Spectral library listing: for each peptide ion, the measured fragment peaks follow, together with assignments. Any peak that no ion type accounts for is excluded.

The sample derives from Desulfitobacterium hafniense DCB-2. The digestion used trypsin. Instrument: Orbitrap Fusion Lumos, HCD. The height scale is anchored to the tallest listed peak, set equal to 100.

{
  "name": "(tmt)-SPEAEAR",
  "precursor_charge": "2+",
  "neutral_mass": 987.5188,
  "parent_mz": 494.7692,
  "peaks": [[102.0554, 9, "imm. E"], [112.0874, 7, "imm. R-NH3"], [158.0930, 23, "y1-NH3"], [175.1196, 66, "y1"], [199.1084, 6, "internal PE-CO"], [201.0878, 8, "internal EA"], [227.1034, 20, "internal PE"], [229.1304, 20, "y2-NH3"], [230.1710, 51, "intact tag"], [246.1570, 100, "y2"], [289.2084, 23, "a1"], [298.1408, 19, "internal PEA"], [317.2036, 39, "b1"], [427.1839, 8, "internal PEAE"], [446.2371, 26, "y4"], [498.2211, 5, "internal PEAEA"], [515.3050, 12, "a3"], [543.2998, 49, "b3"], [586.3419, 13, "a4"], [614.3367, 39, "b4"], [655.3060, 8, "y6-NH3"], [672.3326, 41, "y6"], [715.3845, 24, "a5"], [743.3793, 55, "b5"]]
}
Match probability: 98%

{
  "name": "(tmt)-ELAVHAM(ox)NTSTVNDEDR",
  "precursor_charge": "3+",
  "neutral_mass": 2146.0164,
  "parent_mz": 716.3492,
  "peaks": [[110.0717, 98, "imm. H"], [175.1195, 77, "y1"], [230.1709, 98, "intact tag"], [290.1469, 19, "y2"], [390.2359, 42, "b5 2+"], [419.1875, 15, "y3"], [472.2990, 17, "b2"], [543.3366, 90, "b3"], [642.4055, 100, "b4"], [648.2603, 16, "y5"], [1036.4579, 17, "y9"], [1150.5028, 14, "y10"], [1304.5770, 29, "y12-CH4SO"]]
}
Match probability: 99%

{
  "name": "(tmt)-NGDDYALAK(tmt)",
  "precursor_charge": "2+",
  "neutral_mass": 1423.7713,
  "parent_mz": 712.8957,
  "peaks": [[136.0761, 6, "imm. Y"], [230.1708, 95, "intact tag"], [316.2193, 6, "y4 2+"], [344.2145, 17, "b1"], [376.2773, 44, "y1"], [401.2366, 6, "b2"], [447.3148, 37, "y2"], [516.2638, 40, "b3"], [560.3994, 23, "y3"], [614.2644, 6, "b4-NH3"], [631.2909, 100, "b4"], [631.4366, 17, "y4"], [704.3834, 10, "prec-NH3 2+"], [766.3600, 12, "a5"], [794.3547, 39, "b5"], [794.5005, 30, "y5"], [837.3974, 17, "a6"], [865.3923, 57, "b6"], [909.5278, 18, "y6"], [950.4816, 9, "a7"], [978.4766, 36, "b7"], [1049.5134, 18, "b8"], [1081.5760, 9, "y8"]]
}
Match probability: 99%

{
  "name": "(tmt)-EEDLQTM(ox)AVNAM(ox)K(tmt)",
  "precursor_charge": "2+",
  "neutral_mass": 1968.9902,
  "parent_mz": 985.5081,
  "peaks": [[230.1707, 25, "intact tag"], [359.2179, 13, "b1"], [376.2798, 18, "y1"], [459.3167, 10, "y2-CH4SO"], [460.2656, 10, "a2"], [488.2605, 12, "b2"], [530.3564, 13, "y3-CH4SO"], [603.2870, 100, "b3"], [644.3983, 24, "y4-CH4SO"], [688.3763, 8, "a4"], [716.3721, 38, "b4"], [743.4673, 12, "y5-CH4SO"], [814.5032, 11, "y6-CH4SO"], [816.4343, 13, "a5"], [844.4307, 41, "b5"], [917.4843, 11, "a6"], [927.4622, 10, "b6-H2O"], [945.4788, 19, "b6"], [953.5079, 11, "prec-CH4SO 2+"], [1028.5182, 24, "b7-CH4SO"], [1099.5537, 23, "b8-CH4SO"], [1198.6198, 16, "b9-CH4SO"], [1312.6609, 10, "b10-CH4SO"]]
}
Match probability: 99%